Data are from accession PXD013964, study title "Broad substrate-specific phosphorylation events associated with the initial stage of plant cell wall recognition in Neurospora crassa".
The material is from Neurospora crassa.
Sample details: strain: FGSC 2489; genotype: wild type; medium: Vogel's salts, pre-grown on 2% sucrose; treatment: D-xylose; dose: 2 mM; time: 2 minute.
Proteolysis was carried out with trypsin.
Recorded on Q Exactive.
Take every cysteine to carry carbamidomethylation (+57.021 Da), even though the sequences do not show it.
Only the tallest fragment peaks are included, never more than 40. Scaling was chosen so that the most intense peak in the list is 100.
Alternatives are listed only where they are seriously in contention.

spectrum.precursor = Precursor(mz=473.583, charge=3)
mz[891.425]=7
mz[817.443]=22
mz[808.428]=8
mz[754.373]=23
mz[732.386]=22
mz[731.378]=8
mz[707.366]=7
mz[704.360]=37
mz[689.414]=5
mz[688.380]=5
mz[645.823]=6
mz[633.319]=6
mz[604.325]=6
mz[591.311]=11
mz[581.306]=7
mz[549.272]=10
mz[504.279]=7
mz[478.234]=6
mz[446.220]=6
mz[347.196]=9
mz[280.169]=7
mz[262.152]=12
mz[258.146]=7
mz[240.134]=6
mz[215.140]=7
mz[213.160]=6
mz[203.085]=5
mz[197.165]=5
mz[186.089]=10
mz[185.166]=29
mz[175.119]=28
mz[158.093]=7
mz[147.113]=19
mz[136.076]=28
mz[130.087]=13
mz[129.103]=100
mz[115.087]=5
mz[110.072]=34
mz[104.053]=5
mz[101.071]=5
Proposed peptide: KELYNPDVERR - 0.90
Mods: none | Chemical formula: C61H99N19O20 | Cleavages seen: 4 of 10 | Neutral mass: 1417.727 Da | Order not fixed by the main ion series: L3-D7, V8-R10
Peaks accounted for:
  175.119 y1
  280.169 y4^2
  581.306 y9^2
  645.823 y10^2
  258.146 b2
  158.093 y1-NH3
  754.373 y6-NH3
  240.134 b2-H2O
  136.076 imm(Y)